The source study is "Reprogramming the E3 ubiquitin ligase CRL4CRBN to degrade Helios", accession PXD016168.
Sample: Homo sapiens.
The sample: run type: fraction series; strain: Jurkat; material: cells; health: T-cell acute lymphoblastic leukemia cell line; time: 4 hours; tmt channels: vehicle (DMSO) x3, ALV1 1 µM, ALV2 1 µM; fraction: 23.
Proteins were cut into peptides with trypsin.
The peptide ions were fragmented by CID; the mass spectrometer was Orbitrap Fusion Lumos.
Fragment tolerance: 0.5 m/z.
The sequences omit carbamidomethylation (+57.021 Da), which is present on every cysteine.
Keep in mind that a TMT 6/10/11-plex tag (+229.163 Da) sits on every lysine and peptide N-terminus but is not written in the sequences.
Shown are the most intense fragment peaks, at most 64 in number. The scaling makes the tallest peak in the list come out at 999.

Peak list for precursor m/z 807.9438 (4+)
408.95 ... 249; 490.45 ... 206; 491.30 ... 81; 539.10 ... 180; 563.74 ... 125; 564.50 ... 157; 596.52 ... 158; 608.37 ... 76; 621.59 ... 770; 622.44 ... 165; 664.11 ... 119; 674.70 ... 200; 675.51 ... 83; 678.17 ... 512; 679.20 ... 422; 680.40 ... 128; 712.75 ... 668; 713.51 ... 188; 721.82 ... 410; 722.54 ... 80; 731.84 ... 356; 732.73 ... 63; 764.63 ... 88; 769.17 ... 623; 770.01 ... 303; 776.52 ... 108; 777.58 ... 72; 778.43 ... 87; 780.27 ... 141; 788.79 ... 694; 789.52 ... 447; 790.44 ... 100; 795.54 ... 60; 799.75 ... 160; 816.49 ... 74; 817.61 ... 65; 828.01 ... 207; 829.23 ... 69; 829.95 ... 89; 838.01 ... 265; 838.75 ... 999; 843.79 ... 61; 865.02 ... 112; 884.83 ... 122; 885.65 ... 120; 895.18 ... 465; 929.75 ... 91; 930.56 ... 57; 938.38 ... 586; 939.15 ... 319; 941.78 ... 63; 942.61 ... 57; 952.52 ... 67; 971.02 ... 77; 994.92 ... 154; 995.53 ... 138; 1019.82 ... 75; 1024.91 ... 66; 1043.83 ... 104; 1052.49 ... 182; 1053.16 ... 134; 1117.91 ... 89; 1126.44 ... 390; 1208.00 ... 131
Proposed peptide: SQYAHYFDLSLVNNGVDETLKK (prob. 0.99)
PTMs: only the fixed ones | Molecular formula: C138[13C]12H233N32[15N]3O43 | Calculated mass: 3227.7435 Da | Error: +0.8 ppm | Matched intensity: 40% | Backbone bonds with an ion: 13 of 21 | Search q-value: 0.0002 | Protein match: 55 kDa erythrocyte membrane protein (MPP1, Q00013) | Order not shown by the fragments: S1-Y3, A4-H5, G15-V16, E18-K22
Fragment ions:
539.10: y5^2
596.52: y6^2
674.70: y8^2
788.79: y10^2
838.01: y11^2
938.38: y13^2
994.92: y14^2
1052.49: y15^2
608.37: b3
816.49: b5
408.95: b5^2
490.45: b6^2
1126.44: b7
563.74: b7^2
621.59: b8^2
678.17: b9^2
721.82: b10^2
884.83: b13^2
941.78: b14^2
1019.82: b16^2